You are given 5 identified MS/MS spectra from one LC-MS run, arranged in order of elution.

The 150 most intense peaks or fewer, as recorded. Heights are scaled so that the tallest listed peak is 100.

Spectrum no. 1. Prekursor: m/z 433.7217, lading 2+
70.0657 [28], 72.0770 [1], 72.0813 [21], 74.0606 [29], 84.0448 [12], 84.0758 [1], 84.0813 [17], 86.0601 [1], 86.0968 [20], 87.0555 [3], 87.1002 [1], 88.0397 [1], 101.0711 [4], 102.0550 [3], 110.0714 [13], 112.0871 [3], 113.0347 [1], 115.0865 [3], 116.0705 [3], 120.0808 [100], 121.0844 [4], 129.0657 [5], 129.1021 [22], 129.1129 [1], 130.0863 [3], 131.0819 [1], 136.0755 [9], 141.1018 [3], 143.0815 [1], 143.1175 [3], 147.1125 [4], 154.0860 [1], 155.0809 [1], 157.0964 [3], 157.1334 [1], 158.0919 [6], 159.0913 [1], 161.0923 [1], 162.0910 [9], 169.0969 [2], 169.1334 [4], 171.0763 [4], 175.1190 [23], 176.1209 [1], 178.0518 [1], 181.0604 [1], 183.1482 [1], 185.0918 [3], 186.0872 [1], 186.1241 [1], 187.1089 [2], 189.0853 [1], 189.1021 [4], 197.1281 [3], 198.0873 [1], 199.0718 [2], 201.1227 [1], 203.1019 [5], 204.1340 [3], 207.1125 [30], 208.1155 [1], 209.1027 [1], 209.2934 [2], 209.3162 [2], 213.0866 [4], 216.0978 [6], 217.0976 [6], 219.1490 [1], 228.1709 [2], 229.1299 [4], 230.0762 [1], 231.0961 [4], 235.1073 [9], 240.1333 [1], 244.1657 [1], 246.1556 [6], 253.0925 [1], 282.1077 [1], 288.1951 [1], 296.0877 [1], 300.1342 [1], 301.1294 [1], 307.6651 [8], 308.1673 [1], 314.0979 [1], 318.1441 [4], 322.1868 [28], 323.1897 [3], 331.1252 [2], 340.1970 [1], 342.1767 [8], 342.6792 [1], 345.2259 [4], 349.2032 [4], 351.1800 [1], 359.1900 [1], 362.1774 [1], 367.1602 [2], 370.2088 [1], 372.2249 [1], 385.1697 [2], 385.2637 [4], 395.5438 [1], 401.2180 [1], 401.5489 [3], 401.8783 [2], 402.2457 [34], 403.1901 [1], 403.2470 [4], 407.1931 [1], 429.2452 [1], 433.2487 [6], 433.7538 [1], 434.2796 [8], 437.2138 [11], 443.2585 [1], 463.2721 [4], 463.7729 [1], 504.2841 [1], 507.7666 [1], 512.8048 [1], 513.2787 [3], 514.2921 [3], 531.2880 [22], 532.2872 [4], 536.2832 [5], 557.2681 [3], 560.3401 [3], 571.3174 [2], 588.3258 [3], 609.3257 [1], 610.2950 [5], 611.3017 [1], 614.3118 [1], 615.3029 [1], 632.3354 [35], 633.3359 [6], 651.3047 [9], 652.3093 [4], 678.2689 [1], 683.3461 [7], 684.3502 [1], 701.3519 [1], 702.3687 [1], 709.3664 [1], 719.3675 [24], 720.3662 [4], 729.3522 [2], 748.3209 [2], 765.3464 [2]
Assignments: 72.08 imm(V); 74.06 imm(T); 84.04 imm(E-H2O); 102.06 imm(E); 112.09 imm(R-NH3); 120.08 imm(F); 121.08 imm(F) iso1; 129.10 internal GV-CO; 129.11 imm(R); 157.10 internal GV; 158.09 y1-NH3; 161.09 internal ST-CO; 171.08 internal ST-H2O; 175.12 y1; 176.12 y1 iso1; 189.09 internal ST; 203.10 internal TE-CO; 207.11 a2; 208.12 a2 iso1; 213.09 internal TE-H2O; 217.10 b2-H2O; 229.13 y2-NH3; 231.10 internal TE; 235.11 b2; 246.16 y2; 307.67 y6-H2O++; 308.17 y6-H2O++ iso1; 318.14 b3-H2O; 345.23 y3; 351.18 y7-H2O++; 402.25 y4; 403.25 y4 iso1; 513.28 y5-H2O; 531.29 y5; 532.29 y5 iso1; 615.30 y6-NH3; 632.34 y6; 633.34 y6 iso1; 701.35 y7-H2O; 719.37 y7; 720.37 y7 iso1
Best match: FSTEGVAR [0.99]
Modified residues: none; Explained intensity: 56%; Species: Amycolatopsis mediterranei; Residues the ladder does not order: none
Likely co-fragmented peptide: TNDVDFR, 2+, precursor 433.70. Ions: 216.10 b2; 322.19 y2; 331.13 b3; 437.21 y3; 536.28 y4; 651.30 y5; 765.35 y6

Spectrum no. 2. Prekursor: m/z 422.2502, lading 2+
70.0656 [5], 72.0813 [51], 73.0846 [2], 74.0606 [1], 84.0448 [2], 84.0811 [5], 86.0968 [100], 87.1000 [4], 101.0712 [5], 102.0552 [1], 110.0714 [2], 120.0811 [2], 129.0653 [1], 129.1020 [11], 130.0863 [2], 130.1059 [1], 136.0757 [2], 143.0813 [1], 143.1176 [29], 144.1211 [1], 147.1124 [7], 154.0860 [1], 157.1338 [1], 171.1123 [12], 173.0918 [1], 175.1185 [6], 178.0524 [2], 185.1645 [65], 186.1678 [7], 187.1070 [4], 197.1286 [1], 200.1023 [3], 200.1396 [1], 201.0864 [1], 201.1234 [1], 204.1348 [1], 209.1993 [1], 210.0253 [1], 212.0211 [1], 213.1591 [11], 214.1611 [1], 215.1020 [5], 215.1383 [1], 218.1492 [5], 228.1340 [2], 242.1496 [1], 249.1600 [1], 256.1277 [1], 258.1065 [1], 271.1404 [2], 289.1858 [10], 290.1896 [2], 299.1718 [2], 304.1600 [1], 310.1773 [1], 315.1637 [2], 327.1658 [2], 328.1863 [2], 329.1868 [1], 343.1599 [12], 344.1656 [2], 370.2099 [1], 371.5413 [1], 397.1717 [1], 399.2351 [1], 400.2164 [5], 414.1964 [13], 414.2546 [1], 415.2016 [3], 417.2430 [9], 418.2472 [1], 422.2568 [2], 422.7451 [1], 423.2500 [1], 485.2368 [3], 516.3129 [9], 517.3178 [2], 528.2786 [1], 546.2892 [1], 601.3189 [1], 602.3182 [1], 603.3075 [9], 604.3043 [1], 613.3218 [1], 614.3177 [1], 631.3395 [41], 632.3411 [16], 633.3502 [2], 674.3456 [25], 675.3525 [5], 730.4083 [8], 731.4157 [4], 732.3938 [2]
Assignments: 72.08 imm(V); 73.08 imm(V) iso1; 84.04 imm(Q-NH3); 84.08 imm(K-NH3); 86.10 imm(L/I); 87.10 imm(L/I) iso1; 101.07 imm(Q); 129.10 y1-H2O; 130.09 y1-NH3; 130.11 y1-H2O iso1; 143.08 internal AA; 147.11 y1; 185.16 a2; 186.17 a2 iso1; 187.11 internal VD-CO; 200.10 internal QA; 200.14 y2-H2O; 201.12 y2-NH3; 213.16 b2; 214.16 b2 iso1; 215.10 internal VD; 218.15 y2; 228.13 internal VQ; 271.14 internal QAA; 289.19 y3; 290.19 y3 iso1; 299.17 internal VQA; 310.18 b3-H2O; 328.19 b3; 329.19 b3 iso1; 343.16 internal DVQ; 344.17 internal DVQ iso1; 370.21 internal VQAA; 399.24 y4-H2O; 400.22 y4-NH3; 414.20 internal DVQA; 415.20 internal DVQA iso1; 417.24 y4; 418.25 y4 iso1; 516.31 y5; 517.32 y5 iso1; 614.32 y6-NH3; 631.34 y6; 632.34 y6 iso1; 633.35 y6 iso2; 730.41 y7; 731.42 y7 iso1
Best match: LVDVQAAK [0.99]
Modified residues: none; Explained intensity: 77%; Species: Amycolatopsis mediterranei; Residues the ladder does not order: none

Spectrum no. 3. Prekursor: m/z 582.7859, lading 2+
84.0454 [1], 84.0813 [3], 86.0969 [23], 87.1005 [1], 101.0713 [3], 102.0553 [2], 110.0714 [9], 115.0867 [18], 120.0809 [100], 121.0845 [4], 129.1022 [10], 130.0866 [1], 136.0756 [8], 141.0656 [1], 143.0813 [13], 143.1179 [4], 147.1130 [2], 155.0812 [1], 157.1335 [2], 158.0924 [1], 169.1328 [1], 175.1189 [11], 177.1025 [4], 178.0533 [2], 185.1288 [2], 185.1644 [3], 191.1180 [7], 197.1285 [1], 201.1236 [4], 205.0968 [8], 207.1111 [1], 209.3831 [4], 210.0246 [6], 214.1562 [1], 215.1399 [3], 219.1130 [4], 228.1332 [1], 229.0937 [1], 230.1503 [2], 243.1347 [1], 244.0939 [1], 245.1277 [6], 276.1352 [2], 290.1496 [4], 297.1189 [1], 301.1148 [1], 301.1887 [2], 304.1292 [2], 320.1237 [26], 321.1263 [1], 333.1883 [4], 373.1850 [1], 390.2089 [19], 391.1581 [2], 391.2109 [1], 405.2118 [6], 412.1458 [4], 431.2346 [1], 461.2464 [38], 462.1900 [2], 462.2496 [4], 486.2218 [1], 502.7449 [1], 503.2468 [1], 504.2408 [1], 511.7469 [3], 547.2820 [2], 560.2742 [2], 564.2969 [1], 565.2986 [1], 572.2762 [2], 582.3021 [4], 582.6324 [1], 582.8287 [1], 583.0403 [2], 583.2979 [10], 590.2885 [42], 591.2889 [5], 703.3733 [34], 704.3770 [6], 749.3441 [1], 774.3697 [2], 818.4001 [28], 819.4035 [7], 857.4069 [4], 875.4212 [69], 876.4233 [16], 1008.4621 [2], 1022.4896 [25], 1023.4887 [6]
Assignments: 84.05 imm(E-H2O); 86.10 imm(L/I); 87.10 imm(L/I) iso1; 102.06 imm(E); 115.09 a2; 120.08 imm(F); 121.08 imm(F) iso1; 143.08 b2; 158.09 y1-NH3; 175.12 y1; 177.10 internal FG-CO; 191.12 internal AF-CO; 205.10 internal FG; 215.14 internal LE-CO; 219.11 internal AF; 243.13 internal LE; 276.14 internal AFG; 290.15 b3; 320.12 internal FGD; 321.13 internal FGD iso1; 333.19 y3; 373.19 y4-NH3; 390.21 y4; 391.16 internal AFGD; 391.21 y4 iso1; 461.25 y5; 462.25 y5 iso1; 502.74 y10-H2O++; 511.75 y10++; 572.28 y6-H2O; 590.29 y6; 591.29 y6 iso1; 703.37 y7; 704.38 y7 iso1; 818.40 y8; 819.40 y8 iso1; 857.41 y9-H2O; 875.42 y9; 876.42 y9 iso1; 1022.49 y10; 1023.49 y10 iso1
Best match: AAFGDLEAGGTR [0.99]
Modified residues: none; Explained intensity: 80%; Species: Amycolatopsis mediterranei; Residues the ladder does not order: G10-T11

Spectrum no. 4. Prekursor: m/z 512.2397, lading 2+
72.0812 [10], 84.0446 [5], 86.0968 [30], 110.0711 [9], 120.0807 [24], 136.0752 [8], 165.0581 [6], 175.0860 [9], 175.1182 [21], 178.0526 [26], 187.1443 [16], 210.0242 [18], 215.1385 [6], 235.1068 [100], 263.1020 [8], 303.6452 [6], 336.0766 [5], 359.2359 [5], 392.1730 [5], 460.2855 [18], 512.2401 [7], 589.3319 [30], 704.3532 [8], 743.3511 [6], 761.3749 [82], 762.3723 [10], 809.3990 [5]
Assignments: 84.04 imm(E-H2O); 86.10 imm(L/I); 120.08 imm(F); 175.12 y1; 235.11 a2; 263.10 b2; 359.24 y3; 460.29 y4; 512.24 precursor++; 589.33 y5; 704.35 y6; 761.37 y7; 762.37 y7 iso1
Best match: DFGDETALR [0.99]
Modified residues: none; Explained intensity: 72%; Species: Amycolatopsis mediterranei; Residues the ladder does not order: D1-F2, A7-L8

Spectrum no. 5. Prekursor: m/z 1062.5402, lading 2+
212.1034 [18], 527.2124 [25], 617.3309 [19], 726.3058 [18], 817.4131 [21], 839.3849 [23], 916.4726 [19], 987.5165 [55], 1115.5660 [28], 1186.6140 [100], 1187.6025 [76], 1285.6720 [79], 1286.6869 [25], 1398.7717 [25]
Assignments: 212.10 b2; 527.21 b5; 617.33 y5; 726.31 b7; 817.41 y7; 839.38 b8; 916.47 y8; 987.52 y9; 1115.57 y10; 1186.61 y11; 1285.67 y12; 1398.77 y13
Best match: NPEADAQLVAQAVAEQLSNR [0.99]
Modified residues: none; Explained intensity: 81%; Species: Amycolatopsis mediterranei; Residues the ladder does not order: N1-P2, E3-D5, A6-Q7, A14-E15, Q16-R20

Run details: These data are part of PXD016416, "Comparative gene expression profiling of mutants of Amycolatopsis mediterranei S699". In terms of species, the sample is from Amycolatopsis mediterranei S699. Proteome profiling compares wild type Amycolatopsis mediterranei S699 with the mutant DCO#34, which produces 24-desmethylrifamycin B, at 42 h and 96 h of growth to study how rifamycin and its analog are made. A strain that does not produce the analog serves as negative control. Recorded for this sample: material: cells. The protease here was trypsin. Data were collected on Q Exactive.